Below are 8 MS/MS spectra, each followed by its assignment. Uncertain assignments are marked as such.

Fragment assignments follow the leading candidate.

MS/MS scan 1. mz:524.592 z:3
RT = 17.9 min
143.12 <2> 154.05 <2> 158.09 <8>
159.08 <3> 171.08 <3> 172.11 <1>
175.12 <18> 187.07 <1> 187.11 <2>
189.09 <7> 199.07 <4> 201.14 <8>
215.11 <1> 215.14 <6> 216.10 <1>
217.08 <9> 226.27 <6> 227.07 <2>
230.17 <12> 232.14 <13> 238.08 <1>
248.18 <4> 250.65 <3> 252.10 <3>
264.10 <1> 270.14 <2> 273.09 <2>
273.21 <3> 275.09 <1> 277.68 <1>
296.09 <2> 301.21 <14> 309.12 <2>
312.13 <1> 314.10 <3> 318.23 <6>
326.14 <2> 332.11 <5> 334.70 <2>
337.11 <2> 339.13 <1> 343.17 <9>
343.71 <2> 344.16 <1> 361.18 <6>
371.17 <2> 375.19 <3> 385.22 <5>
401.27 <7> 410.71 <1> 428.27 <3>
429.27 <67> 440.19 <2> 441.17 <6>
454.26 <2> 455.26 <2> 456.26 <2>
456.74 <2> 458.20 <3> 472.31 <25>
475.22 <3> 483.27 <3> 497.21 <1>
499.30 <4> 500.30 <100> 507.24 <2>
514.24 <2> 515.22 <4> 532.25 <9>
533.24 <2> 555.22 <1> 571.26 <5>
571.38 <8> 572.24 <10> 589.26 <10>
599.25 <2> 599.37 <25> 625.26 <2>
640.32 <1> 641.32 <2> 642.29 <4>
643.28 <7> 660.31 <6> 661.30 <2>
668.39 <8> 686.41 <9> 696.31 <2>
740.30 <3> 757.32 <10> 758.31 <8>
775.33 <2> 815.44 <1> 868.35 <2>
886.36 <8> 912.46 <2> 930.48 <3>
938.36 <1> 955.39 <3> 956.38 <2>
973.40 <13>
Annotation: y1+ (175.12), y2+ (232.14), y3+ (361.18), y4+ (475.22), y5+ (532.25), y6+ (589.26), y7+ (660.31), y8+ (757.32), y9+ (886.36), y10+ (973.40), b1+ (301.21), b2+ (429.27), b3+ (500.30), b4+ (599.37), b5+ (686.41), b6+ (815.44), b7+ (912.46), y1-NH3+ (158.09), y2-NH3+ (215.11), y3-H2O+ (343.17), y3-NH3+ (344.16), y4-NH3+ (458.20), y5-H2O+ (514.24), y5-NH3+ (515.22), y6-H2O+ (571.26), y7-H2O+ (642.29), y7-NH3+ (643.28), y8-NH3+ (740.30), y9-H2O+ (868.35), y10-H2O+ (955.39), y10-NH3+ (956.38), b3-NH3+ (483.27), b5-H2O+ (668.39), a1+ (273.21), a2+ (401.27), a3+ (472.31), a4+ (571.38), int(EG-CO) (159.08), int(EG) (187.07), int(VS) (187.11), int(SE-CO) (189.09), int(ED[-18.0106]-CO) (199.07), int(SE) (217.08), int(ED[-18.0106]) (227.07), int(SED[-18.0106]-H2O) (296.09), int(SED[-18.0106]) (314.10), whole tag (230.17)
Candidate peptides:
#1 [+229.1629]-AQAVSED[-18.0106]AGGNEGR [high]
#2 [+229.1629]-AQAVSE[-18.0106]DAGGNEGR [very low]
The site of the modification is ambiguous.
Explained intensity: 76%

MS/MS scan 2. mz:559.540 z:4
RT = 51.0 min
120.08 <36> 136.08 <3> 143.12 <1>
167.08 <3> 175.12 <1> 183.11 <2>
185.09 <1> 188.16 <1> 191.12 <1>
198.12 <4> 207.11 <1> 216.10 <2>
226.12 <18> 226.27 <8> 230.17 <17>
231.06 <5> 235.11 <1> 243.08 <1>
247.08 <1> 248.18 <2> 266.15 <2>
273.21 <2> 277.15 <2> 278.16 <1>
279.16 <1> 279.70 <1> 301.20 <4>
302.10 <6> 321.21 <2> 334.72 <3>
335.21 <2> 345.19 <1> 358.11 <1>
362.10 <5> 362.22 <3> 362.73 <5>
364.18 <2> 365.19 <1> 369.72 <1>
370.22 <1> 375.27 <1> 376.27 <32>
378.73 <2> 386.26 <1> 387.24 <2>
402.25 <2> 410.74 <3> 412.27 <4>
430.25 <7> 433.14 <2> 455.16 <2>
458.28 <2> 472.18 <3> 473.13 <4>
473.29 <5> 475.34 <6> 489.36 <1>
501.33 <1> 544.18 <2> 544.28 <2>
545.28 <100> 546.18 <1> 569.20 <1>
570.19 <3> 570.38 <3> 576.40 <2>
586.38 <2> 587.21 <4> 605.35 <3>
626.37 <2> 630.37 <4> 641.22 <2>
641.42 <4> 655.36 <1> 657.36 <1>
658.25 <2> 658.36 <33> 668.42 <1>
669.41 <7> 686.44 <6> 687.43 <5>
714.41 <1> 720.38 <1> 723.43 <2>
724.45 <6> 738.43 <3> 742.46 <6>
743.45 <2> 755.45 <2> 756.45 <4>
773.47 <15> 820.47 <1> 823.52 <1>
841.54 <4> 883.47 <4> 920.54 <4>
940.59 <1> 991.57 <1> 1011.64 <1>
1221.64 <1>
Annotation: y1+ (376.27), y2+ (475.34), y3+ (576.40), y5+ (773.47), y5++ (387.24), y6+ (920.54), y7+ (991.57), y9+ (1221.64), b1+ (301.20), b2+ (430.25), b3+ (545.28), b4+ (658.36), b6+ (883.47), y3-H2O++ (279.70), y4-H2O+ (686.44), y4-NH3+ (687.43), y5-H2O+ (755.45), y5-NH3+ (756.45), y5-NH3++ (378.73), a1+ (273.21), a2+ (402.25), a4+ (630.37), int(PQ-CO) (198.12), int(PQ) (226.12), int(DD) (231.06), int(MD) (247.08), int(DDA) (302.10), int(MDD) (362.10), int(MDDA) (433.14), int(PQMD) (472.18), int(PQMDDA) (658.25), Imm-F (120.08), whole tag (230.17)
Candidate peptides:
#1 [+229.1629]-AEDIPQMDDAFS[-18.0106]QTVK[+229.1629] [low]
#2 [+229.1629]-AEDIPQMDDAFSQT[-18.0106]VK[+229.1629] [low]
The site of the modification is ambiguous.

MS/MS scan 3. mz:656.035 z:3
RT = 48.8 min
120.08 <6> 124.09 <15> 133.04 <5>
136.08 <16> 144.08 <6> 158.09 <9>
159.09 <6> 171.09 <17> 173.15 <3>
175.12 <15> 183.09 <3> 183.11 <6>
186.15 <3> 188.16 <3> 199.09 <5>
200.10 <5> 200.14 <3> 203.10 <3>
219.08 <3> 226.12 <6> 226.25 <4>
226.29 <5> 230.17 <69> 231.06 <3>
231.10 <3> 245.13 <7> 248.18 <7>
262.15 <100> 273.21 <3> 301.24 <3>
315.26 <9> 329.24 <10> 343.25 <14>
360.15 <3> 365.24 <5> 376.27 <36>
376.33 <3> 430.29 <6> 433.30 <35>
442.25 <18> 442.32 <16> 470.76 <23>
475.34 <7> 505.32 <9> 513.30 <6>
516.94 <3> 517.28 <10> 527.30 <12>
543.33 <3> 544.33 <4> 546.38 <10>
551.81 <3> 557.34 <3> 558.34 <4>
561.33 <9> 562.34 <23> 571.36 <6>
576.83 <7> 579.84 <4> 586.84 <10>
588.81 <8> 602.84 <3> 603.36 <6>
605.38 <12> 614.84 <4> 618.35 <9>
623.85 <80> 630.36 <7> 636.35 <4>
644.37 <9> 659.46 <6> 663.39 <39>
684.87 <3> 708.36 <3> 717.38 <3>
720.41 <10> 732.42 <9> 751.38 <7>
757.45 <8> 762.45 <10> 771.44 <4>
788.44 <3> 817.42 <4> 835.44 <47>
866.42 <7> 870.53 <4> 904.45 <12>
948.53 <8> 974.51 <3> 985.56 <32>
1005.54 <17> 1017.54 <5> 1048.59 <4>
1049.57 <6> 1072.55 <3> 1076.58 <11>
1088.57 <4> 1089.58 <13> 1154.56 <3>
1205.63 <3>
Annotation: y1+ (376.27), y2+ (433.30), y3+ (562.34), y4+ (663.39), y5+ (762.45), b1+ (329.24), b2+ (442.32), b3+ (605.38), b4+ (720.41), b5+ (835.44), b6+ (948.53), b7+ (1005.54), b8+ (1076.58), y3-H2O+ (544.33), y10-H2O++ (614.84), a1+ (301.24), a8+ (1048.59), Imm-Y (136.08), whole tag (230.17)
Candidate peptides:
#1 [+229.1629]-VLYN[+0.9840]DLGAQVTEGK[+229.1629] [very high]
Explained intensity: 35%

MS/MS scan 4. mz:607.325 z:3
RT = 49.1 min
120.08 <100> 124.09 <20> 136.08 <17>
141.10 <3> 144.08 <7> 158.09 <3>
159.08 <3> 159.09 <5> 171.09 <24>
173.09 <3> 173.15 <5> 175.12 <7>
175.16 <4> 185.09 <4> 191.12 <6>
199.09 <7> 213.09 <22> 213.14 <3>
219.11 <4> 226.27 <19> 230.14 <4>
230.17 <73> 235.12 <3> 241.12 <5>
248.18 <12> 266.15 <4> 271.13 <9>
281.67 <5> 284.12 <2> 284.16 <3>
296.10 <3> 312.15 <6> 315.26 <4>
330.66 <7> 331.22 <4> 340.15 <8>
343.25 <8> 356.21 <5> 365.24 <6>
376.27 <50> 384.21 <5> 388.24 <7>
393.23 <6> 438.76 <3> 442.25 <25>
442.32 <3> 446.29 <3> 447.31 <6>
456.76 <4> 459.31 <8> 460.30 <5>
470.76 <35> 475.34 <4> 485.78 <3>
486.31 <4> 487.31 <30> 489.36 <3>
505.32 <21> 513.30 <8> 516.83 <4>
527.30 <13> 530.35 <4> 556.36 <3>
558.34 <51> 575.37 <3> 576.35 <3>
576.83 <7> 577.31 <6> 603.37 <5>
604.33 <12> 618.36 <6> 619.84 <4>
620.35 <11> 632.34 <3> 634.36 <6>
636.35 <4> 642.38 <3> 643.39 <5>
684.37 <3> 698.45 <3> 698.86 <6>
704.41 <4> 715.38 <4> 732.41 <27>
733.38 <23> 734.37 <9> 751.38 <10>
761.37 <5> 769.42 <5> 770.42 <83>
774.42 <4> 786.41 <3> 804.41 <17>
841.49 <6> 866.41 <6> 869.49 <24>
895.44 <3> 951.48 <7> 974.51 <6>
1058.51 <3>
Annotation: y1+ (376.27), y3+ (604.33), y4+ (733.38), y5+ (804.41), y6+ (951.48), b1+ (331.22), b2+ (388.24), b3+ (487.31), b4+ (558.34), b6+ (770.42), b7+ (869.49), a3+ (459.31), a4+ (530.35), a7+ (841.49), int(APD) (284.12), int(PDV) (312.15), Imm-F (120.08), whole tag (230.17)
Candidate peptides:
#1 [+229.1629]-TGVAPDVFAEN[-17.0265]MK[+229.1629] [moderate]

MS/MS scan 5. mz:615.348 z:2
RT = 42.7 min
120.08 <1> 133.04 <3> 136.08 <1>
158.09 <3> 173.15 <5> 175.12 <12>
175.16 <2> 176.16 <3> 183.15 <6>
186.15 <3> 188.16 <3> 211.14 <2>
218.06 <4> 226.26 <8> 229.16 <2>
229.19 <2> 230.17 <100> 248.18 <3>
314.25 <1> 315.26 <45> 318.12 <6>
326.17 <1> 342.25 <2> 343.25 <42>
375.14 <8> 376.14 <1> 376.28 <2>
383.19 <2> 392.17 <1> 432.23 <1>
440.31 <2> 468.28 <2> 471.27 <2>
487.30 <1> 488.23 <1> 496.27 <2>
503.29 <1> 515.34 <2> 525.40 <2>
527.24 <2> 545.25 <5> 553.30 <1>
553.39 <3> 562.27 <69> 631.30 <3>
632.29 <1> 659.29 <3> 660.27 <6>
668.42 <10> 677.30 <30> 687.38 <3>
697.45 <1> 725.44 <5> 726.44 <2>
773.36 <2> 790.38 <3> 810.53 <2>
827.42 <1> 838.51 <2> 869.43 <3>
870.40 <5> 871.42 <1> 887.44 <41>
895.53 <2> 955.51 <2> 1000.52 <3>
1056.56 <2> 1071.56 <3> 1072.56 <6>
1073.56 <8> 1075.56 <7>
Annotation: y1+ (175.12), y3+ (392.17), y5+ (562.27), y6+ (677.30), y7+ (790.38), y8+ (887.44), b1+ (343.25), b2+ (440.31), b3+ (553.39), b4+ (668.42), b5+ (725.44), b6+ (838.51), b7+ (895.53), y1-NH3+ (158.09), y2-NH3+ (318.12), y3-NH3+ (375.14), y4-NH3+ (488.23), y5-NH3+ (545.25), y6-NH3+ (660.27), y7-NH3+ (773.36), y8-NH3+ (870.40), a1+ (315.26), a3+ (525.40), a5+ (697.45), a6+ (810.53), int(PL-CO) (183.15), int(PL) (211.14), int(GC[+57.0215]) (218.06), int(PLN[+0.9840]) (326.17), int(PLN[+0.9840]G) (383.19), int(PLN[+0.9840]GL) (496.27), int(PLN[+0.9840]GLG) (553.30), Imm-C(cam) (133.04), whole tag (230.17)
Candidate peptides:
#1 [+229.1629]-IPLN[+0.9840]GLGC[+57.0215]R [very high]
Explained intensity: 81%

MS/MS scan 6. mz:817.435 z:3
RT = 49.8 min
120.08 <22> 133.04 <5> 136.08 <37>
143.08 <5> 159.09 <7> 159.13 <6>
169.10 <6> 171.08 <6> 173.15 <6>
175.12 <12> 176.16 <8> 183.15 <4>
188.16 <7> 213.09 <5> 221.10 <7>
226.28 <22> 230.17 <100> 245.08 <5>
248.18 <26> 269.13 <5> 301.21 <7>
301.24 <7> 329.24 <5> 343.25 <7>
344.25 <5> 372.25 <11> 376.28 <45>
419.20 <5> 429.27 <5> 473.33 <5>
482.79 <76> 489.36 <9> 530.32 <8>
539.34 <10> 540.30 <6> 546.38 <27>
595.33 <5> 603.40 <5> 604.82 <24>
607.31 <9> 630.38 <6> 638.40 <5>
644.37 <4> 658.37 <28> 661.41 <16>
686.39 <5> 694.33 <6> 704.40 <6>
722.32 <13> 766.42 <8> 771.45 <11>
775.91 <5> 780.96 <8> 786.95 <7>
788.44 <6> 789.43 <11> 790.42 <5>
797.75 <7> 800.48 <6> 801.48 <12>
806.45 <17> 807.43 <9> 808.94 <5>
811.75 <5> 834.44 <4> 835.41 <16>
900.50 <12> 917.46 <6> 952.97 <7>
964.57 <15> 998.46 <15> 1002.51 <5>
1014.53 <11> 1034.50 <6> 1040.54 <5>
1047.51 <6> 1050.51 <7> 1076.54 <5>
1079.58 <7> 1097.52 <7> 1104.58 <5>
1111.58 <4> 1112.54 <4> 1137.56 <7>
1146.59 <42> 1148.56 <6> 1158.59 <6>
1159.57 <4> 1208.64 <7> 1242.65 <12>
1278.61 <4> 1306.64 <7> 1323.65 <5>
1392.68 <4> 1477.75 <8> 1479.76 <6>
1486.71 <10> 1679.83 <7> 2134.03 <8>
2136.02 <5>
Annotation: y1+ (376.28), y2+ (489.36), y3+ (546.38), y4+ (661.41), y6+ (964.57), y6++ (482.79), y7++ (540.30), y8+ (1208.64), y8++ (604.82), b1+ (301.21), b9+ (1242.65), b11+ (1486.71), b14++ (952.97), y4-NH3+ (644.37), y5-NH3+ (800.48), precursor-NH3+++ (811.75), int(DFR) (419.20), Imm-F (120.08), whole tag (230.17)
Candidate peptides:
#1 [+229.1629]-AGTQIENIE[+57.0215]EDFRDGLK[+229.1629] [very low]
#2 [+229.1629]-AGTQIE[+57.0215]NIEEDFRDGLK[+229.1629] [very low]
The site of the modification is ambiguous.

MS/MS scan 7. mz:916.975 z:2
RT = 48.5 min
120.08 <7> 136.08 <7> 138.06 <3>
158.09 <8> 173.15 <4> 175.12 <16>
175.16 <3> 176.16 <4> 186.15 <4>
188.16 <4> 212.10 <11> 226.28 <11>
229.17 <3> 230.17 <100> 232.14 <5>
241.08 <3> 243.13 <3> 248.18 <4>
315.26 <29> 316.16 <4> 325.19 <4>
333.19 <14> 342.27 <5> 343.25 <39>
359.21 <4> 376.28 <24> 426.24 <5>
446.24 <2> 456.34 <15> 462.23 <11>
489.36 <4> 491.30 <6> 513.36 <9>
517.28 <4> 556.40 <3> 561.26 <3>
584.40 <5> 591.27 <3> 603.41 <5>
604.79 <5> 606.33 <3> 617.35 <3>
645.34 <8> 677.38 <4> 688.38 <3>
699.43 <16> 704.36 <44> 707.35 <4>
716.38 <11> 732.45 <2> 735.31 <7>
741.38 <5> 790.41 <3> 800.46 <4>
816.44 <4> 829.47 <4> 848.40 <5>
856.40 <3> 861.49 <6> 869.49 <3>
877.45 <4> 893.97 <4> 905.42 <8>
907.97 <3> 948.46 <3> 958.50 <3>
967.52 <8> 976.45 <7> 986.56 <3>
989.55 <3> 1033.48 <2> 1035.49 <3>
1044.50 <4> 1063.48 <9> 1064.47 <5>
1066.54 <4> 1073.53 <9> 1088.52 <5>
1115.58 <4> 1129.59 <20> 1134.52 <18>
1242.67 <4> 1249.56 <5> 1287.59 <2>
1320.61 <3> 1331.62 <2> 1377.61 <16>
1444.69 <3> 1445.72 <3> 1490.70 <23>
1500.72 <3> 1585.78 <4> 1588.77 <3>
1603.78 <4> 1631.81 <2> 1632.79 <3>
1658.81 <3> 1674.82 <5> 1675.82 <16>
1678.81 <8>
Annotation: y1+ (175.12), y2+ (232.14), y3+ (333.19), y4+ (462.23), y5+ (591.27), y6+ (704.36), y9+ (1033.48), y10+ (1134.52), y11+ (1249.56), y13+ (1377.61), y14+ (1490.70), b1+ (343.25), b2+ (456.34), b3+ (513.36), b4+ (584.40), b5+ (699.43), b6+ (800.46), b9+ (1129.59), b10+ (1242.67), y1-NH3+ (158.09), y3-NH3+ (316.16), a1+ (315.26), a4+ (556.40), precursor-H2O++ (907.97), int(LE) (243.13), whole tag (230.17)
Candidate peptides:
#1 [+229.1629]-ILGADTS[+27.9949]VDLEETGR [low]

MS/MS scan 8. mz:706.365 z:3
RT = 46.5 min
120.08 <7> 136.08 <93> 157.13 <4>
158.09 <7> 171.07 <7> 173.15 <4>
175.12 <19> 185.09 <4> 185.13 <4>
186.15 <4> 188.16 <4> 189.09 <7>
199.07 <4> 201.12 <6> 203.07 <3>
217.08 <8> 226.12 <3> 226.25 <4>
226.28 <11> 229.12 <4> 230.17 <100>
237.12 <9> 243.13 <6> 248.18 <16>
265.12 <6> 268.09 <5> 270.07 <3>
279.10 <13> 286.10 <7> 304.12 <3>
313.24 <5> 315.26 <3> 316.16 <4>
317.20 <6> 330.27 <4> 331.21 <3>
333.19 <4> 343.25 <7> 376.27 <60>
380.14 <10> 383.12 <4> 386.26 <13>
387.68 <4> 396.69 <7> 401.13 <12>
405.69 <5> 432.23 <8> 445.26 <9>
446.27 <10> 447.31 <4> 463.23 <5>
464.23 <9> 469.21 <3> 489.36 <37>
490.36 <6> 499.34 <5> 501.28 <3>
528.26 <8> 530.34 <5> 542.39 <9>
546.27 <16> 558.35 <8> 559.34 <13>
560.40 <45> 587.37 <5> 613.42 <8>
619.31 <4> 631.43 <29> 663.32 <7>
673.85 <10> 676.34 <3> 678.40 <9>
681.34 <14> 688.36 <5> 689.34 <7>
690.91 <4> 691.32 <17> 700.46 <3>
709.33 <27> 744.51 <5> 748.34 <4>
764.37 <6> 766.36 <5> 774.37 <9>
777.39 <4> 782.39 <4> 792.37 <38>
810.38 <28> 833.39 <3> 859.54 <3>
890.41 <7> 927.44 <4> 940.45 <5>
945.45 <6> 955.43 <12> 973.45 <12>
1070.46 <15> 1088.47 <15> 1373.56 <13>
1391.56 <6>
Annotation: none made
Candidate peptides: not identified

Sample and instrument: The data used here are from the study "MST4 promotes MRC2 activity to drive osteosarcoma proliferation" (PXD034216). The material is from Homo sapiens. Sample details: strain: SaOS-2; material: osteosarcoma cells; tmt mix: MST4 overexpression and empty vector control, three replicates each. Digested with trypsin. Mass spectrometer Orbitrap Fusion, fragmentation HCD.